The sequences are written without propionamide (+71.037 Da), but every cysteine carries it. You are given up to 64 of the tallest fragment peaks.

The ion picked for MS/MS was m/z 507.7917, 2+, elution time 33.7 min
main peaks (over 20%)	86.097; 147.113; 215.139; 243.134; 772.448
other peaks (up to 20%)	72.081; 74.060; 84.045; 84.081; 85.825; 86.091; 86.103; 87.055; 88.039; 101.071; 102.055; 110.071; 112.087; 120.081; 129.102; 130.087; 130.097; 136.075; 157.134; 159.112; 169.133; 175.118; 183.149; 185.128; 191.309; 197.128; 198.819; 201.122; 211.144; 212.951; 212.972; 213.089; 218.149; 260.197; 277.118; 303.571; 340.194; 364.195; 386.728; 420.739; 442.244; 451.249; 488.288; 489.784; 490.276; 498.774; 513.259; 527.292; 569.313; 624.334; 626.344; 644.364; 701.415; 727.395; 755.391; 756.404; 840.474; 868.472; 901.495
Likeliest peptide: LEAGRPMIK
Match confidence: 0.99
Mods: none; Elemental formula: C44H79N13O12S; Precursor error: -0.3 ppm; Bonds covered: 6 of 8; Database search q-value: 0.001; Protein match: Short/branched chain specific acyl-CoA dehydrogenase, mitochondrial (ACADSB, Q5EAD4); Species: Bos taurus; Peptide ends: one end was not made by the enzyme
Fragment assignments: y1 at 147.113, y2 at 260.197, y4 at 488.288, y6 at 701.415, y7 at 772.448, y7²⁺ at 386.728, y8 at 901.495, y8²⁺ at 451.249, b2 at 243.134, b5 at 527.292, b7 at 755.391, b8 at 868.472, y1-H2O at 129.102, y1-NH3 at 130.087, y8-H2O²⁺ at 442.244, a2 at 215.139, a7 at 727.395, a8 at 840.474, imm(E-H2O) at 84.045, imm(K-NH3) at 84.081, imm(L/I) at 86.097, imm(E) at 102.055, imm(R-NH3) at 112.087

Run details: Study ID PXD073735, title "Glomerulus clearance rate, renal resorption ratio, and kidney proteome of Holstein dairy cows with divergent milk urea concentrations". Sample origin: Bos taurus. Sample details: strain: German Holstein; material: kidney cortex and medulla; medium: total mixed ration, 15% crude protein. Peptides were generated by digestion with trypsin. The mass spectrometer was Q Exactive HF.